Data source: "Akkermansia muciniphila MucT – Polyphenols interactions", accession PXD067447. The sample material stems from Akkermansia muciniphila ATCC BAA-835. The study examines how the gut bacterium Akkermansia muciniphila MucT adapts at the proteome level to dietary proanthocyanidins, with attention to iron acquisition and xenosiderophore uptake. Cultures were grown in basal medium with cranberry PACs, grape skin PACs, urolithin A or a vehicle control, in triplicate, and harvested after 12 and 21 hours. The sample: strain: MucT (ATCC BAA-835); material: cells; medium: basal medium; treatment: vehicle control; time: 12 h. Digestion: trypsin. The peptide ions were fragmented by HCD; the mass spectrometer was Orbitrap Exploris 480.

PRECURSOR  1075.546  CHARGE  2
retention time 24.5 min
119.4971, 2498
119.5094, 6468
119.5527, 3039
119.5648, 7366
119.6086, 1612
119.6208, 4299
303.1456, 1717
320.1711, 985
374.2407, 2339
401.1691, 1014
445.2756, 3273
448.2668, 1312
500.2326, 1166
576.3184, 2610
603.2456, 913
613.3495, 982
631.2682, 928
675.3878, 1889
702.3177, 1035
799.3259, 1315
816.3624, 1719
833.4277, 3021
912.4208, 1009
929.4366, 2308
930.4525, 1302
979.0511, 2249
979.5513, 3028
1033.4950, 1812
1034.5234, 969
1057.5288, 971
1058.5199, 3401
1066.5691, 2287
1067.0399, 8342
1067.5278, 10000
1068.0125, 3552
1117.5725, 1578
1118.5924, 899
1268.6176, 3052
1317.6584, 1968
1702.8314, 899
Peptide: YRKPASVWEAEGYPIGNGR (confidence 0.90)
Modified residues: none; Matched intensity: 22%; Cleavages seen: 5 of 18; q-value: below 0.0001; From protein: Glycosyl hydrolase (Amuc_1120, B2UR61); Protein's organism: Akkermansia muciniphila; Observed mass: 2149.077 Da; Order not shown by the fragments: Y1-R2, P4-E9, A10-E11, G12-Y13, P14-R19
Explained peaks:
613.3495 → y6
833.4277 → y8
1033.4950 → y10
1702.8314 → y16
320.1711 → b2
448.2668 → b3
1117.5725 → b9
1317.6584 → b11
303.1456 → b2-NH3
1067.0399 → parent-NH3++